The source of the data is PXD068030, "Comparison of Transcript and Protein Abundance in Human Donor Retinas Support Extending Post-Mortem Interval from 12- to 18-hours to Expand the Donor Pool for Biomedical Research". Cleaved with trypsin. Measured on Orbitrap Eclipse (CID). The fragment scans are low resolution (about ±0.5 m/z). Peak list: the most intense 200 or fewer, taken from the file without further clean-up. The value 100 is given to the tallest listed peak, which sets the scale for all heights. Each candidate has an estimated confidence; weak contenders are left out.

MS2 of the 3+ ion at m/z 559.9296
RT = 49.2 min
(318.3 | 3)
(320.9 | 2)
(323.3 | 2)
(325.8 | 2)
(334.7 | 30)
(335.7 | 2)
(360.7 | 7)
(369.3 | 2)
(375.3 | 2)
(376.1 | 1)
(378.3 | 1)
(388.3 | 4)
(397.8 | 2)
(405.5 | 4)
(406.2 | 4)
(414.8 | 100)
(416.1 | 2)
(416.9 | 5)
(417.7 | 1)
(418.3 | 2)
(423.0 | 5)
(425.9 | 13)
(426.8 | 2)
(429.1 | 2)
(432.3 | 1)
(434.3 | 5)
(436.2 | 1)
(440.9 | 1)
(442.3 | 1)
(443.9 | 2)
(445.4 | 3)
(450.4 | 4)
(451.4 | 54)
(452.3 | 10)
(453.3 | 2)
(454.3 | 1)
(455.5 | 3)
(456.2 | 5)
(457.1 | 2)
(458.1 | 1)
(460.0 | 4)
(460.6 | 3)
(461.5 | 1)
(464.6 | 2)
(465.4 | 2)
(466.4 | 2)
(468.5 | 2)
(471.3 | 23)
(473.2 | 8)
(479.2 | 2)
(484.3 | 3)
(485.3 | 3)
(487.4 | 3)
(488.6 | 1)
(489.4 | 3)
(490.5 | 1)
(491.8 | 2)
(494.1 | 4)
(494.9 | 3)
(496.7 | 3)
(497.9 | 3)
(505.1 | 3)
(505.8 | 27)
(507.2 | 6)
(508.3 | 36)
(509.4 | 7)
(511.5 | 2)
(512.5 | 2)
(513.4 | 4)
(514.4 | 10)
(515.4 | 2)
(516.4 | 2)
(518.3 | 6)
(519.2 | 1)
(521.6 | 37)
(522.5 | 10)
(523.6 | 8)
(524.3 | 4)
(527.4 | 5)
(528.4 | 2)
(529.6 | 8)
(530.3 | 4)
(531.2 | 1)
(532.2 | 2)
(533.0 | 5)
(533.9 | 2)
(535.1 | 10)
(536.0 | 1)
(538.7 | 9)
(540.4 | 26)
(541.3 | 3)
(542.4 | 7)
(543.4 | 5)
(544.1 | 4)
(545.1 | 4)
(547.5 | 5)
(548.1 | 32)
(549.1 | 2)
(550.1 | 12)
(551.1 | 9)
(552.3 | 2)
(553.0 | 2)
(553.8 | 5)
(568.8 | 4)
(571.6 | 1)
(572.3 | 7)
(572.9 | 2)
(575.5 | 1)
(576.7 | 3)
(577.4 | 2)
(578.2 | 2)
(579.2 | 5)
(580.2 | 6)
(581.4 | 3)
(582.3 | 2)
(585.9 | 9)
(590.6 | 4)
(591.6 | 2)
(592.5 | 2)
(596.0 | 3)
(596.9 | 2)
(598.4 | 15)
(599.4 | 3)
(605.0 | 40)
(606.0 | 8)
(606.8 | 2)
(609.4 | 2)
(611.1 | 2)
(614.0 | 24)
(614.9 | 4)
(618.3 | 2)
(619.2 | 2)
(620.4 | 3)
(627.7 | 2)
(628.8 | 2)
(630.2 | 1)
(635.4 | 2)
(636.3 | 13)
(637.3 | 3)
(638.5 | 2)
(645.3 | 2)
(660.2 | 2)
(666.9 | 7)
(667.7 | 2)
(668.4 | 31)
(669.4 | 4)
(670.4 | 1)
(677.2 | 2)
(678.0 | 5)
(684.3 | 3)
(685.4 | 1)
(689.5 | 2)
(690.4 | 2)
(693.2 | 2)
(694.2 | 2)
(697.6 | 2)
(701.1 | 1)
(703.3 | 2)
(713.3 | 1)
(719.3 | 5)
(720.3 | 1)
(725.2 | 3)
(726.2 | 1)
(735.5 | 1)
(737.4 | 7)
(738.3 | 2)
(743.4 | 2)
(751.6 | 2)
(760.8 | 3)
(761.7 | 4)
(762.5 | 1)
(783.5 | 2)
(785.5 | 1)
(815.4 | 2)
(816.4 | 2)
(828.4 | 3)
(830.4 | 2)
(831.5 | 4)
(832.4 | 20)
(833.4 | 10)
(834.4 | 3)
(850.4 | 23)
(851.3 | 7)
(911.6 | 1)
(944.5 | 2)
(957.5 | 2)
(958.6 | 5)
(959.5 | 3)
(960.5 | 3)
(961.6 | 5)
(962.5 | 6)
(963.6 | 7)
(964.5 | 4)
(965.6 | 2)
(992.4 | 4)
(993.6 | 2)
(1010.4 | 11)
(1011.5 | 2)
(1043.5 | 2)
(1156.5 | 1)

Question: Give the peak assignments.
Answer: 451.4 y1 +K[TMTpro], 508.3 y2 +G, 668.4 y3 +C[Carbamidomethyl], 334.7 y3++, 828.4 y4 +C[Carbamidomethyl], 414.8 y4++, 471.3 y5++ +I, 521.6 y6++ +T, 535.1 b4, 636.3 b5 +T, 737.4 b6 +T, 850.4 b7 +I, 425.9 b7++, 1010.4 b8 +C[Carbamidomethyl], 505.8 b8++, 585.9 b9++ +C[Carbamidomethyl], 832.4 b7-H2O, 452.3 y1 isotope, 509.4 y2 isotope, 536.0 b4 isotope, 637.3 b5 isotope, 669.4 y3 isotope, 738.3 b6 isotope, 833.4 b7-H2O isotope, 851.3 b7 isotope, 1011.5 b8 isotope

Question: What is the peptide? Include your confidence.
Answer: NC[Carbamidomethyl]M[Oxidation]LTTIC[Carbamidomethyl]C[Carbamidomethyl]GK[TMTpro]
Confidence in the match: 99%

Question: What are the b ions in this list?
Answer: b4, b5, b6, b7, b8 and b9.

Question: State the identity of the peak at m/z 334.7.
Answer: The signal at m/z 334.7 is annotated y3++: the last 3 residues (CGK), charge 2+.

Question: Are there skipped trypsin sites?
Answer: Missed sites: 0.